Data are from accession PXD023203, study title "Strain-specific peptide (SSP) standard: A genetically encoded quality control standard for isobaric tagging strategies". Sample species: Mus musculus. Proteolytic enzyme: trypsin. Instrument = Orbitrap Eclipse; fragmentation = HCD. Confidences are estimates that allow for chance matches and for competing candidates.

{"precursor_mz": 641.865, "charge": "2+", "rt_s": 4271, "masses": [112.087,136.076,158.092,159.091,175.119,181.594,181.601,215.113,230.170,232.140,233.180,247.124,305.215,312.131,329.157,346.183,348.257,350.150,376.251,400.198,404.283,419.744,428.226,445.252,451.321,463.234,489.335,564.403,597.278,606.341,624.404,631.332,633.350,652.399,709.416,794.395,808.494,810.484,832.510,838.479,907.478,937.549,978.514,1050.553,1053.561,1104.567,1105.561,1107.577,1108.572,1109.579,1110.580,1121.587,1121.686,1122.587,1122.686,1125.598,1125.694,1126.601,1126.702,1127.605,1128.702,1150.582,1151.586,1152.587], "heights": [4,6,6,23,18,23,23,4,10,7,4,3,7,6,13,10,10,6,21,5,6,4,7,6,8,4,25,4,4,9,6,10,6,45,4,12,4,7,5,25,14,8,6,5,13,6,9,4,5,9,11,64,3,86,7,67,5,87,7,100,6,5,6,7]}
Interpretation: [TMTpro]-ALYWVNGR
Match confidence: very strong
Modified residues: a TMTpro tag on the N-terminus
Elemental formula: C54[13C]7H92N14[15N]2O14
Calculated monoisotopic mass: 1281.7154 Da
Explained intensity: 33%
From protein: Apolipoprotein B-100 (Apob, E9Q414)
Species: Mus musculus
Observed mass: 1281.715 Da
Fragment annotation: 175.119 [y1], 232.140 [y2], 346.183 [y3], 445.252 [y4], 631.332 [y5], 794.395 [y6], 907.478 [y7], 376.251 [b1], 489.335 [b2], 652.399 [b3], 838.479 [b4], 937.549 [b5], 158.092 [y1-NH3], 215.113 [y2-NH3], 329.157 [y3-NH3], 428.226 [y4-NH3], 348.257 [a1], 624.404 [a3], 810.484 [a4], 633.350 [precursor-NH3²⁺], 400.198 [internal-WVN], 463.234 [internal-LYW], 112.087 [immonium R-NH3], 136.076 [immonium Y], 159.091 [immonium W], 305.215 [tag ion]